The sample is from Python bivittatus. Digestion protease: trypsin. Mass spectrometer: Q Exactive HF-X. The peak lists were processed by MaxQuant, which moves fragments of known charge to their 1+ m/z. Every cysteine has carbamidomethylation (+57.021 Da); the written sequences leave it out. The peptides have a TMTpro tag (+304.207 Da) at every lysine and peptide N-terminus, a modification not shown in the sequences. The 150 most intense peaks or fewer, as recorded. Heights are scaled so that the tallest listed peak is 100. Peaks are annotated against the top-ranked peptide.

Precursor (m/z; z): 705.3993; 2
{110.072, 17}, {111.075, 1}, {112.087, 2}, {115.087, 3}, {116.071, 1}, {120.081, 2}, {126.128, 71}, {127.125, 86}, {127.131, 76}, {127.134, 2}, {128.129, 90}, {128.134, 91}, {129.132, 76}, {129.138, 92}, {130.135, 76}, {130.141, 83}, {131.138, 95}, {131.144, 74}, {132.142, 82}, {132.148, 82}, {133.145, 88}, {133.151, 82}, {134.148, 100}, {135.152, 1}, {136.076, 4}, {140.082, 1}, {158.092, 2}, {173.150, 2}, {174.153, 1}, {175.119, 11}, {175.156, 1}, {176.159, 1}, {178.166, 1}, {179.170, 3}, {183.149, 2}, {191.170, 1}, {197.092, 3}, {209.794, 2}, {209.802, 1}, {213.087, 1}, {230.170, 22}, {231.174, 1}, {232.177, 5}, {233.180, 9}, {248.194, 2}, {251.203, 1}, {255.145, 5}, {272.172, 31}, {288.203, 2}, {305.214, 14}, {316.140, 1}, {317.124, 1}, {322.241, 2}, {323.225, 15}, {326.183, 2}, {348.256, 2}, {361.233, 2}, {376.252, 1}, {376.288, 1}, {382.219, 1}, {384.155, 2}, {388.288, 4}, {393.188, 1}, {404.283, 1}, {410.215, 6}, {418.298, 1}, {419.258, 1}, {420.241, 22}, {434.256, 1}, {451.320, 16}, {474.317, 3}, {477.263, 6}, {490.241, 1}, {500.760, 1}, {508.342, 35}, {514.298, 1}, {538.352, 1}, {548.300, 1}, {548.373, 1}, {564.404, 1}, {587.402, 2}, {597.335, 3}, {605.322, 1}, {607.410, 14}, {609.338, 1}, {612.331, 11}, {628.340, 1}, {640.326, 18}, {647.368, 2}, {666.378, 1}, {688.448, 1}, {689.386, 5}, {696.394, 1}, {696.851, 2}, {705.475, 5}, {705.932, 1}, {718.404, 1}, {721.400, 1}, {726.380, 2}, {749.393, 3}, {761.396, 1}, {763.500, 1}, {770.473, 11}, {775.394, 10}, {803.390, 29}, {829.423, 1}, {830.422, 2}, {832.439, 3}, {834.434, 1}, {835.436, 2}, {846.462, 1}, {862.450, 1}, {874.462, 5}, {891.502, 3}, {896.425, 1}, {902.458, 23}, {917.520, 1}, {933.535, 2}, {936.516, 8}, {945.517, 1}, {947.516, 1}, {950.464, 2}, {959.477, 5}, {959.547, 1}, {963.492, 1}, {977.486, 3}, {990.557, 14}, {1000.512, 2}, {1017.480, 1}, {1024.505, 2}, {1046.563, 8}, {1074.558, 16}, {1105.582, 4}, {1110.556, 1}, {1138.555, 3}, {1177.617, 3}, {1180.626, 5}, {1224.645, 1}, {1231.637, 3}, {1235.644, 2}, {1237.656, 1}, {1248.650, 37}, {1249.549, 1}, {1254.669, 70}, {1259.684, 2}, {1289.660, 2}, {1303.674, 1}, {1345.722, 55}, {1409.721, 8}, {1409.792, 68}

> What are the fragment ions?
tag reporter (126.128), tag reporter (127.125), tag reporter (127.131), tag reporter (127.134), tag reporter (128.129), tag reporter (128.134), tag reporter (129.132), tag reporter (129.138), tag reporter (130.135), tag reporter (130.141), tag reporter (131.138), tag reporter (131.144), tag reporter (132.142), tag reporter (132.148), tag reporter (133.145), tag reporter (133.151), tag reporter (134.148), tag reporter (135.152), imm Y (136.076), tag ion (305.214), int. GYY (384.155), b1 (420.241), y1 (451.320), b2 (477.263), y2 (508.342), y3 (607.410), a3 (612.331), b3 (640.326), precursor-H2O 2+ (696.394), y4 (770.473), a4 (775.394), b4 (803.390), a5 (874.462), b5 (902.458), y5 (933.535), b6 (959.477), y6 (990.557), precursor (1409.792)

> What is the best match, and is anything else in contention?
N[+0.9840]GYYVGK [near certain]

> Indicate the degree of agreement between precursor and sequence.
Using the theoretical m/z of 705.3997, one obtains an error of -0.5 ppm.

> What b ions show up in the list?
b1, b2, b3, b4, b5 and b6.